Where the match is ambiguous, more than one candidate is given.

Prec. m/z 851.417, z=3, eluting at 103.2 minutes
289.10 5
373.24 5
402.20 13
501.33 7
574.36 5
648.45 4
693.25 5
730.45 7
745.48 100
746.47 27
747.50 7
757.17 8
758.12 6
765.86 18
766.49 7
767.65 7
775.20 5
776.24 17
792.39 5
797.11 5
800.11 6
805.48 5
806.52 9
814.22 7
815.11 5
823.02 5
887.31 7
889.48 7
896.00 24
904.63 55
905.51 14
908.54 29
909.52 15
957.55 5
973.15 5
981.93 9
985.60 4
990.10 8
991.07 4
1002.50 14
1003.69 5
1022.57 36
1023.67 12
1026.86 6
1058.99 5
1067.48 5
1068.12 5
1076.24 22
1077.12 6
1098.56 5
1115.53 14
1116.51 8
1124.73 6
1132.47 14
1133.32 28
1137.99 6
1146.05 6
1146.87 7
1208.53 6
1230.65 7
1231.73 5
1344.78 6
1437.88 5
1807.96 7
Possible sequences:
* MINSQSNNILDNWNYPFVINR [99%]
Formula: C113H170N32O34S; Calculated mass: 2551.2278 Da; Matched intensity: 65%; Bonds covered: 12 of 20; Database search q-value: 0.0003; Order not shown by the fragments: M1-Q5, S6-I9, N20-R21
Assignments: 289.10 y2; 373.24 y6++; 402.20 y3; 501.33 y4; 574.36 b5; 648.45 y5; 745.48 y6; 746.47 y6 13C; 765.86 b13++; 776.24 y12++; 823.02 b14++; 904.63 b15++; 908.54 y7; 909.52 y7 13C; 990.10 y16++; 1002.50 b9; 1003.69 b9 13C; 1022.57 y8; 1023.67 y8 13C; 1076.24 b18++; 1098.56 b10-NH3; 1115.53 b10; 1116.51 b10 13C; 1132.47 b19++; 1208.53 y9; 1230.65 b11; 1231.73 b11 13C; 1344.78 b12; 1807.96 b15

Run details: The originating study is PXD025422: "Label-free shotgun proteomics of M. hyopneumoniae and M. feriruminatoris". Species in the dataset: Mesomycoplasma hyopneumoniae 232 and Mycoplasma feriruminatoris. Sample conditions: strain: 232; material: cells; medium: Hayflick medium without glucose with 0.5% sodium pyruvate; time: 48 h growth. The protein sample was treated with trypsin for digestion. The instrument in this experiment was LTQ Orbitrap Velos; ions were fragmented by CID. Low-resolution MS/MS; allow 0.5 m/z on fragment masses.